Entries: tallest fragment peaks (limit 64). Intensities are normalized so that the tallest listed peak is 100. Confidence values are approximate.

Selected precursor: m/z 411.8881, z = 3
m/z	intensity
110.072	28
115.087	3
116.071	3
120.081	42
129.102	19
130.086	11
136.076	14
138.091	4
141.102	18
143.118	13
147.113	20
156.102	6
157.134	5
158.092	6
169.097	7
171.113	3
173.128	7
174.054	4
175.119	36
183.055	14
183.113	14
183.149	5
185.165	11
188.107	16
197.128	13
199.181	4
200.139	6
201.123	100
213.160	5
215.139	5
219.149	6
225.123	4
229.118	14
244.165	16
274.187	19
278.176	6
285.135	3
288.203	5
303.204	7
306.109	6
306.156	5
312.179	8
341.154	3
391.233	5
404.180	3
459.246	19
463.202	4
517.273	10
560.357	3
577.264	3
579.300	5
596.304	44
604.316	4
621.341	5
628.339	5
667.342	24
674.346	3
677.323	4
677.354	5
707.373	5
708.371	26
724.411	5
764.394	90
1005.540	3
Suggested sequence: DLAGLPAHFHR (very high, 99%)
Modified residues: none; Molecular formula: C56H84N18O14; Monoisotopic mass: 1232.6414 Da; Matched intensity: 57%; Bonds covered: 7 of 10; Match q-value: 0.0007; Stretches of unproven order: D1-L2, A3-L5
Fragment ions: imm. H = 110.072, imm. F = 120.081, PA-CO internal = 141.102, GL-CO internal = 143.118, y1-NH3 = 158.092, PA internal = 169.097, GL internal = 171.113, y1 = 175.119, a2 = 201.123, b2 = 229.118, HF internal = 285.135, PAH internal = 306.156, y2 = 312.179, y3 = 459.246, y4 = 596.304, y5 = 667.342, y6 = 764.394, y9 = 1005.540

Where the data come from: The study covers Spodoptera frugiperda and Trichoplusia ni. Recorded for this sample: strain: Sf21; material: cells; extract: tryptic peptides, high pH reversed-phase prefractionated; method: MaxQuant Andromeda peak list, HCD FTMS. For digestion, trypsin was used. Note that fragments of known charge are reported as if singly charged.